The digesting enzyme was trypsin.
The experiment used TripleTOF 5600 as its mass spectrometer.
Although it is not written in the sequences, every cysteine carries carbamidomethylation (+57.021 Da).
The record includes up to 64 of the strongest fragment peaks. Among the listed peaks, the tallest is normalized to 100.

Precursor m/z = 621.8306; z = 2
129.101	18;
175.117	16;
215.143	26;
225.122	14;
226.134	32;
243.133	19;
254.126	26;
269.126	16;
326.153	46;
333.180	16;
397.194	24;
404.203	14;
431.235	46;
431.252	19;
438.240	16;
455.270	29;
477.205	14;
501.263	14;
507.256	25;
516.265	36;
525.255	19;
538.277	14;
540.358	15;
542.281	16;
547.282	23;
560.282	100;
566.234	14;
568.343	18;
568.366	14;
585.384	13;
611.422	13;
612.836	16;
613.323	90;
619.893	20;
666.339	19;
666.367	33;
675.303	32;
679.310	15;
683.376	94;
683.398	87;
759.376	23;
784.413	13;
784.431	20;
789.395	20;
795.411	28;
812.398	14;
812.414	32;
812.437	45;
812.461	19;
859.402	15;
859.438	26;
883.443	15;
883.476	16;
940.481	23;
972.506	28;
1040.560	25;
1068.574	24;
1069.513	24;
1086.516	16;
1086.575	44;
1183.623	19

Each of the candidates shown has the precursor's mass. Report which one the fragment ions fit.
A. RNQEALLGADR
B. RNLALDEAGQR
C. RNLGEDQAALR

B, namely RNLALDEAGQR. Matching the b and y ions to the spectrum gives 3 for A, 13 for B and 4 for C.

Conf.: very strong
Peak annotations:
* 560.28 = y5+
* 683.38 = b6+
* 613.32 = p-NH3++
* 431.24 = y4+
* 812.44 = b7+
* 1086.58 = y10+
* 666.37 = b6-NH3+
* 675.30 = y6+
* 455.27 = b4+
* 795.41 = b7-NH3+
* 972.51 = y9+
* 254.13 = b2-NH3+
* 859.44 = y8+
* 1069.51 = y10-NH3+
* 940.48 = b9+
* 784.43 = a7+
* 612.84 = p-H2O++
* 175.12 = y1+
* 883.48 = b8+
* 438.24 = b4-NH3+
* 540.36 = a5+
* 568.37 = b5+